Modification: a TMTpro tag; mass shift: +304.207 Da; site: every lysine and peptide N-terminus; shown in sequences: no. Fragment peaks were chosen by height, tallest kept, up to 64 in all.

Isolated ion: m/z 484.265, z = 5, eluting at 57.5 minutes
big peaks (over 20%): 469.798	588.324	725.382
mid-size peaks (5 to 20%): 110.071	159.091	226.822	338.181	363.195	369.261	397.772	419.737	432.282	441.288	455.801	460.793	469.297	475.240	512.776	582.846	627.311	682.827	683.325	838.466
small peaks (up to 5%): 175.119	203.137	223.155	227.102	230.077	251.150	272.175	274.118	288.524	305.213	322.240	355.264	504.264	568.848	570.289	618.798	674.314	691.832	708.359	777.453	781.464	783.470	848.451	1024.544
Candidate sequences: {"KGSGPENDWLHLHYR": 0.99}
Mods: only the fixed ones
Intensity explained: 86%
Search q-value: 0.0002
Protein: 2-oxoisovalerate dehydrogenase subunit alpha (Bd0972, Q6MP90)
Position in protein: 103-117
Species: Bdellovibrio bacteriovorus
Residues the ladder does not order: none
What each peak is:
immonium H 110.071
immonium W 159.091
y1 175.119
LH-28 internal 223.155
PE internal 227.102
ND internal 230.077
LH internal 251.150
tag ion 305.213
y2 338.181
y5^2 363.195
b1^2 369.261
b2^2 397.772
y6^2 419.737
b3-18^2 432.282
b3^2 441.288
b4-18^2 460.793
b4^2 469.798
y3 475.240
y7-17^2 504.264
y7^2 512.776
y8^2 570.289
b6^2 582.846
y4 588.324
y9-17^2 618.798
y9^2 627.311
y10-18^2 682.827
y10-17^2 683.325
y10^2 691.832
y5-17 708.359
y5 725.382
y6 838.466
y7 1024.544

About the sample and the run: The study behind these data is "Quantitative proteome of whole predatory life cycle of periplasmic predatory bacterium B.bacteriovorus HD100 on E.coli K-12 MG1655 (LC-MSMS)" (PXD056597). The sample analysed here came from Bdellovibrio bacteriovorus HD100. Sample conditions: strain: HD100 and K-12 MG1655; material: cell pellet; genotype: wild type; medium: Ca/HEPES buffer. The digestion used trypsin. What were the spectra measured on? Orbitrap Fusion Lumos.